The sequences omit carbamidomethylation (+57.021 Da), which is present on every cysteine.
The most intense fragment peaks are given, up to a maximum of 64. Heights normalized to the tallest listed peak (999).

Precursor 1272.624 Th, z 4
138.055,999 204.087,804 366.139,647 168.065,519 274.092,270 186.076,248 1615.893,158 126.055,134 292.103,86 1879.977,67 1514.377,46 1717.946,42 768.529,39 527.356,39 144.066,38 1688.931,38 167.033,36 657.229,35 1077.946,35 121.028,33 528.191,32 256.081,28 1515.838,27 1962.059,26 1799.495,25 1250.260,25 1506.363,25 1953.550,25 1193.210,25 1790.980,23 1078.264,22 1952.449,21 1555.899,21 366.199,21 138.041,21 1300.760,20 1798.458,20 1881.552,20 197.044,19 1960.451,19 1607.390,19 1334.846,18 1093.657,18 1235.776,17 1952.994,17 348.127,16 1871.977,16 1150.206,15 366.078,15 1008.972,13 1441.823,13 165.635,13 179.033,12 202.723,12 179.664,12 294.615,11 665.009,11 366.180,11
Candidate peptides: no peptide assigned
Measured neutral mass: 5086.467 Da

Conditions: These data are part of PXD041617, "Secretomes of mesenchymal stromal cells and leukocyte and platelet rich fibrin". Sample source (organism): Homo sapiens. The sample: material: L-PRF conditioned medium; extract: conditioned medium, 3 kDa ultrafiltration. Proteolysis was carried out with trypsin. Data were collected with HCD fragmentation on LTQ Orbitrap Elite.